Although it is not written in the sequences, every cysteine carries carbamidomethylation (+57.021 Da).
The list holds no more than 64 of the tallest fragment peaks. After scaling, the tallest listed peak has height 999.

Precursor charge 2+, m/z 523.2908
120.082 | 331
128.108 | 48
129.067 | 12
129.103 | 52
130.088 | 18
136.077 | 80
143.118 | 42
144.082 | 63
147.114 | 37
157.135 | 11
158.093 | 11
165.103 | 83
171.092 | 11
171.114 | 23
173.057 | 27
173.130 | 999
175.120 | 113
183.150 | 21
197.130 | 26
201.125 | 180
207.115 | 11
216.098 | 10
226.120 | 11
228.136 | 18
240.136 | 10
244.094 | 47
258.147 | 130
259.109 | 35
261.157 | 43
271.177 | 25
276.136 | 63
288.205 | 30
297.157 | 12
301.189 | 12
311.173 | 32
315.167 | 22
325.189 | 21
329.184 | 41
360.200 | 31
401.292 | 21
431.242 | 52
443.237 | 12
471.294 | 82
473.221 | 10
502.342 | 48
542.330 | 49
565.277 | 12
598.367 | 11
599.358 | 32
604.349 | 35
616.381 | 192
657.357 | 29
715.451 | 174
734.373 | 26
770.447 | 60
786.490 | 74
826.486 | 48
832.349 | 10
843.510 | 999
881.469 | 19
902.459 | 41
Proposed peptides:
* FQLDAPLNK (99%)
Mods: none | Formula: C48H76N12O14 | Calculated mass: 1044.5604 Da | Explained intensity: 18% | Bonds covered: 6 of 8 | Protein match: 12-oxophytodienoate reductase 2 (OPR2, Q8GYB8) | Protein positions: 341-349 | Observed mass: 1044.567 Da | Residues the ladder does not order: F1-Q2, P6-L7
Fragment annotation: y1 (147.114), y2 (261.157), y4 (471.294), y5 (542.330), y6 (657.357), y6++ (329.184), y7 (770.447), b2 (276.136), y1-H2O (129.103), y1-NH3 (130.088), b2-NH3 (259.109), b8-H2O (881.469), imm F (120.082)

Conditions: The material is from Arabidopsis thaliana. Sample conditions: strain: Col-0; genotype: wild type; material: seedlings (cotyledons); treatment: lincomycin; time: 6 days after sowing; extract: soluble protein fraction. Proteolytic enzyme: trypsin. Tandem mass spectra were obtained on Q Exactive.